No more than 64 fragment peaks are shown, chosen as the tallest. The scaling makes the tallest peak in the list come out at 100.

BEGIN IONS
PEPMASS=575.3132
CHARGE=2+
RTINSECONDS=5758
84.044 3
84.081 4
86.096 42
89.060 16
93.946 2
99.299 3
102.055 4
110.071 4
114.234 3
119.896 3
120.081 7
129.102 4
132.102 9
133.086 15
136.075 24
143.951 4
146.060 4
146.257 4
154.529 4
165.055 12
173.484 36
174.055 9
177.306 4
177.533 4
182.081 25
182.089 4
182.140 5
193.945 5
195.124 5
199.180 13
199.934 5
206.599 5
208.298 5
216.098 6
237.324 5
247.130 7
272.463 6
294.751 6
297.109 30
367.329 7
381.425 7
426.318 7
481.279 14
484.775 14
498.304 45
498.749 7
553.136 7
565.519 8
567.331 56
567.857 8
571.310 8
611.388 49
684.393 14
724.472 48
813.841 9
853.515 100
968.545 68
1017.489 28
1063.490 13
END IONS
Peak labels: imm(E-H2O) (84.044), imm(L/I) (86.096), imm(E) (102.055), imm(Y) (136.075), y1 (182.081), y2 (297.109), b4-NH3 (481.279), b8 2+ (484.775), b4 (498.304), b5 (611.388), b6 (724.472), b7 (853.515), b8 (968.545)
Best hit: RLLDILEDY (prob. 99%)
Precursor error: +3.6 ppm; Matched intensity: 53%; Bonds covered: 5 of 8; Source protein: SWI/SNF-related matrix-associated actin-dependent regulator of chromatin subfamily A member 1 (SMARCA1, P28370); Residues: 513-521; Protein's organism: Homo sapiens; Stretches of unproven order: R1-D4

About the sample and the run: Taxonomy: Homo sapiens. The sample: run type: fraction series; strain: SK-N-MC expressing HLA-A*02:01; material: cells; health: Ewing sarcoma; treatment: untreated; extract: HLA class I peptides (bb7.2 immunoprecipitation); fraction: 6. No protease step here; the peptides were measured undigested. Spectra from Orbitrap Fusion.